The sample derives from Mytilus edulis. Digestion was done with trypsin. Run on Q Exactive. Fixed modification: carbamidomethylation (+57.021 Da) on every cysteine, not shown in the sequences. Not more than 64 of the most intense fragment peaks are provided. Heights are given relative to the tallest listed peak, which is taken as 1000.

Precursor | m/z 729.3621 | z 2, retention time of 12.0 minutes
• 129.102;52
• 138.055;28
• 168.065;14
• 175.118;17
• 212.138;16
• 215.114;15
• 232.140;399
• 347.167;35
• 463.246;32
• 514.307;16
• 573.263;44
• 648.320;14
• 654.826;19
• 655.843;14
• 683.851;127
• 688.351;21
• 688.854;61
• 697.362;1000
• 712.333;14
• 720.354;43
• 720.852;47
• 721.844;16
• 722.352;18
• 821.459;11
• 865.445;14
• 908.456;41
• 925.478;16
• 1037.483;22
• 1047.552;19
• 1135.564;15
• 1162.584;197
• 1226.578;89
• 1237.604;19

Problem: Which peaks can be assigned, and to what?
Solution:
- 175.12: y(1)
- 232.14: y(2)
- 347.17: y(3)
- 573.26: y(5)
- 925.48: y(8)
- 463.25: y(8) 2+
- 655.84: y(11) 2+
- 1226.58: b(10)
- 215.11: y(2)-NH3
- 908.46: y(8)-NH3
- 212.14: b(2)-CH4SO
- 712.33: b(6)-NH3
- 821.46: b(7)-CH4SO
- 1047.55: b(9)-CH4SO
- 1162.58: b(10)-CH4SO
- 697.36: precursor-CH4SO 2+
- 720.35: precursor-H2O 2+
- 720.85: precursor-NH3 2+

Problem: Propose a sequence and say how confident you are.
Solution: M[Oxidation]KQEPVRPEDGR
Conf.: confident

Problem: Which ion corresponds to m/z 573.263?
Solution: Ion y(5) is the peak at m/z 573.263: the last 5 residues (PEDGR), charge 1+.

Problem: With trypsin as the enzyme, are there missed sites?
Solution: Total missed: 1 (after K2).